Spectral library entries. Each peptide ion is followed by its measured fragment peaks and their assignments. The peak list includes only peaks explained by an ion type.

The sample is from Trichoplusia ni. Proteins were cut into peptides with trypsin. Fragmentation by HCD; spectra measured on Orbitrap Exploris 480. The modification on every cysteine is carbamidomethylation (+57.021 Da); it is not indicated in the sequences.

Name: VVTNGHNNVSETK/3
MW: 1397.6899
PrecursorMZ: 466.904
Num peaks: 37
129.102 22 y1-H2O
130.086 13 y1-NH3
147.113 23 y1
167.093 3 int. GH-CO
171.149 100 a2
195.087 4 int. GH
199.071 2 int. SE-H2O
199.144 23 b2
216.098 7 int. TN
217.081 4 int. SE
230.149 7 y2-H2O
248.160 40 y2
252.109 2 int. HN
273.120 2 int. TNG
309.131 3 int. NGH
318.131 2 int. SET
359.192 5 y3-H2O
377.203 4 y3
410.178 6 int. TNGH
464.235 20 y4
464.728 21 y8 2+
493.238 13 y9 2+
541.747 5 y10-NH3 2+
550.260 14 y10 2+
563.304 5 y5
591.778 9 y11-H2O 2+
592.273 12 y11-NH3 2+
600.784 33 y11 2+
641.314 5 y12-H2O 2+
650.319 10 y12 2+
677.347 8 y6
774.367 3 y7-NH3
791.389 22 y7
836.401 3 b8
928.448 7 y8
985.470 11 y9
1099.516 2 y10
Confidence: 0.99

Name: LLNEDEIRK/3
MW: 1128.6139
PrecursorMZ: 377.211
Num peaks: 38
129.102 6 y1-H2O
130.086 8 y1-NH3
147.113 12 y1
199.180 89 a2
200.139 6 y3-NH3 2+
216.098 35 int. NE-CO
217.082 6 int. ED-CO
226.082 15 int. NE-H2O
227.066 9 int. ED-H2O
227.175 10 b2
228.134 26 int. LN
244.092 21 int. NE
245.077 8 int. ED
264.168 14 y4-H2O 2+
273.174 4 y4 2+
286.187 6 y2-NH3
303.213 18 y2
330.687 7 y5 2+
357.178 4 int. LNE
359.119 7 int. NED
386.203 31 y6-H2O 2+
395.209 17 y6 2+
399.235 5 int. EIR
416.298 39 y3
443.716 21 y7-NH3 2+
452.229 64 y7 2+
500.260 12 y8-NH3 2+
508.772 27 y8 2+
514.262 5 int. DEIR
527.330 8 y4-H2O
545.340 43 y4
642.356 12 y5-H2O
660.368 100 y5
771.400 17 y6-H2O
789.410 77 y6
885.446 4 y7-H2O
886.426 22 y7-NH3
903.452 54 y7
Confidence: 0.99

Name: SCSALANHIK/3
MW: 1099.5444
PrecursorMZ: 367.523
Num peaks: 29
129.102 22 y1-H2O
130.086 24 y1-NH3
133.043 20 imm(C(cam))
147.113 31 y1
199.132 7 y3 2+
220.075 33 a2
248.070 38 b2
260.197 16 y2
272.160 10 int. SAL
291.671 9 y5 2+
301.097 9 int. CSA-H2O
317.091 9 b3-H2O
319.108 12 int. CSA
323.146 40 int. ANH
335.102 7 b3
348.213 32 y6 2+
365.193 10 int. NHI
383.732 11 y7 2+
388.129 13 b4-H2O
397.255 22 y3
436.230 37 int. LANH
494.276 9 y4-NH3
507.266 8 y9 2+
511.298 36 y4
565.309 20 y5-NH3
582.336 100 y5
678.394 12 y6-NH3
695.420 61 y6
766.457 16 y7
Confidence: 0.99

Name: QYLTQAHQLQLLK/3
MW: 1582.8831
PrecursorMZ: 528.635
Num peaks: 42
129.102 65 y1-H2O
130.086 59 y1-NH3
136.076 61 imm(Y)
147.113 100 y1
187.144 14 y3 2+
209.103 13 int. AH
215.139 11 int. LT
230.113 24 int. TQ
242.150 11 int. QL
242.187 9 y2-H2O
260.196 39 y2
264.134 37 a2
274.118 18 b2-H2O
275.102 10 b2-NH3
292.129 9 b2
355.235 9 int. LQL
373.281 16 y3
387.204 11 b3-H2O
412.705 10 b7-H2O 2+
440.274 31 y7 2+
475.792 23 y8 2+
476.734 51 b8-H2O 2+
489.236 12 b4-NH3
501.340 12 y4
522.632 46 p-H2O 3+
522.966 55 p-H2O 3+ M+1
531.311 38 y9-NH3 2+
533.277 46 b9-H2O 2+
581.839 10 y10-NH3 2+
590.346 92 y10 2+
597.306 88 b10-H2O 2+
614.423 30 y5
616.306 16 b5-H2O
638.381 11 y11-NH3 2+
646.889 41 y11 2+
653.851 12 b11-H2O 2+
687.347 16 b6-H2O
725.460 9 y6-NH3
742.482 35 y6
824.408 12 b7-H2O
879.540 44 y7
950.578 39 y8
Confidence: 0.99